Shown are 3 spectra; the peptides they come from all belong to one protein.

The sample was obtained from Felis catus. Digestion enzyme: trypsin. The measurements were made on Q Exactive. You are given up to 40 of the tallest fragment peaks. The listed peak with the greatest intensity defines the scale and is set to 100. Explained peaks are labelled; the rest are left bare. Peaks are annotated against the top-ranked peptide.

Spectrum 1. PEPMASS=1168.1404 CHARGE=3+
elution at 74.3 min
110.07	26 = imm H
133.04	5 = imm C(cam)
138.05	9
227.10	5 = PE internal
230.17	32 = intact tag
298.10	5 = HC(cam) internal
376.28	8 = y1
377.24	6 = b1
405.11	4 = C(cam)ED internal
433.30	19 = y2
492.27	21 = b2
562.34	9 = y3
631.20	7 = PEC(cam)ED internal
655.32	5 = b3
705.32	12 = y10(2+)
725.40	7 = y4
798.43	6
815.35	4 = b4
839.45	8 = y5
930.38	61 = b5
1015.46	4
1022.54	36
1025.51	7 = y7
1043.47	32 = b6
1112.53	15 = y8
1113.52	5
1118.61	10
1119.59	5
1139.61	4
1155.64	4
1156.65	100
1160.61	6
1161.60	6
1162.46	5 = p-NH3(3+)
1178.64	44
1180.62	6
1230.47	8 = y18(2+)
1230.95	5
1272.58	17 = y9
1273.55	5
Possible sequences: {"(tmt)-FDYC(cam)DIPEC(cam)EDEC(cam)MHC(cam)SGENYEGK(tmt)": "99%"}

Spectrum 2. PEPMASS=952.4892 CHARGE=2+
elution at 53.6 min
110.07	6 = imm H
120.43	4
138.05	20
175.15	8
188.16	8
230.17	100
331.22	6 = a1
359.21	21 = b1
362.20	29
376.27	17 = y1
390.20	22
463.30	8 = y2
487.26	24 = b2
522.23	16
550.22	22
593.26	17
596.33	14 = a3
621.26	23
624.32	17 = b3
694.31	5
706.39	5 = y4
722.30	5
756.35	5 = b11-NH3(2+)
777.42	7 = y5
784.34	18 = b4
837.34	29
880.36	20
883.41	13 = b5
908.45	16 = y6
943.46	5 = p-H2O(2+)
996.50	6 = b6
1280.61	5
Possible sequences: {"(tmt)-EQHC(cam)VIMAENSK(tmt)": "99%"}

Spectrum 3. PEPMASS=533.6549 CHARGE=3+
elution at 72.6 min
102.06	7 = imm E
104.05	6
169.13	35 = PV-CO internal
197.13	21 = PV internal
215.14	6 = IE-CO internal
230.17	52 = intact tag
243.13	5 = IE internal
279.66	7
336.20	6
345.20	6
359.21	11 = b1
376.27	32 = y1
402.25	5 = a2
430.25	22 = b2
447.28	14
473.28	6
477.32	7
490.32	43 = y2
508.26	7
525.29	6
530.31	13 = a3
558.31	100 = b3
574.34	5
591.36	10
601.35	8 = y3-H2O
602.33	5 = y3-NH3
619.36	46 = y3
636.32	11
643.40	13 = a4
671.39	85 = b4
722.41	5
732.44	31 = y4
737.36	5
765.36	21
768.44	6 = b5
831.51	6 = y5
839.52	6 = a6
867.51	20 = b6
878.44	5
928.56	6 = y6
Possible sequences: {"(tmt)-EAQLPVIENK(tmt)": "99%"}

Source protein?
Plasminogen (PLG, A0ABI7ZLQ3).

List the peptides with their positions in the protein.
EQHCVIMAENSK (70-81), FDYCDIPECEDECMHCSGENYEGK (173-196), EAQLPVIENK (720-729).

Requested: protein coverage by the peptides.
The coverage comes to 46 of 812 residues, or 6%.